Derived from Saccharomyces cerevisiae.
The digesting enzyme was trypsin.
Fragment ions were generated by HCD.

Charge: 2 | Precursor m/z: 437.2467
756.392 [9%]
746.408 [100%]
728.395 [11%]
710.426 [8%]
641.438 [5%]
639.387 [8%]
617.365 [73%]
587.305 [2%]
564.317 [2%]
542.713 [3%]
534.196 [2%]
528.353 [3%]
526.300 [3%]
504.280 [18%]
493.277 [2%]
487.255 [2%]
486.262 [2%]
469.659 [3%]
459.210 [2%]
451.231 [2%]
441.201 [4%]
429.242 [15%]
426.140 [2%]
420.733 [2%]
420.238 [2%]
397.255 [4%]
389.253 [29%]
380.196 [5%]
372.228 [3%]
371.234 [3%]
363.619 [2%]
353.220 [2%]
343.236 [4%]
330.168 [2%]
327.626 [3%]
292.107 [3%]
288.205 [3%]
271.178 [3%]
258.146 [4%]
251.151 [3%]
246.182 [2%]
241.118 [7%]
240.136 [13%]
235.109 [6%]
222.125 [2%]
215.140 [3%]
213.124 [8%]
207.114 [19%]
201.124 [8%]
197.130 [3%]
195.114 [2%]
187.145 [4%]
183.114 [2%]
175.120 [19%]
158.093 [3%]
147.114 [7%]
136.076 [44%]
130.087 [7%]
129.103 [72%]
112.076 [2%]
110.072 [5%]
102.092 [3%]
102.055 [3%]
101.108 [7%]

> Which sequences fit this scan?
YALEHLK
Estimated confidence: confident

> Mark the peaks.
101.108 K immonium | 102.055 E immonium | 110.072 H immonium | 129.103 y1-H2O | 130.087 y1-NH3 | 136.076 Y immonium | 147.114 y1 | 207.114 a2 | 235.109 b2 | 397.255 y3 | 526.300 y4 | 639.387 y5 | 710.426 y6

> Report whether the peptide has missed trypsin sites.
The peptide contains none.

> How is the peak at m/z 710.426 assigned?
The peak at m/z 710.426 belongs to y6, i.e. the last 6 residues (ALEHLK), charge 1+.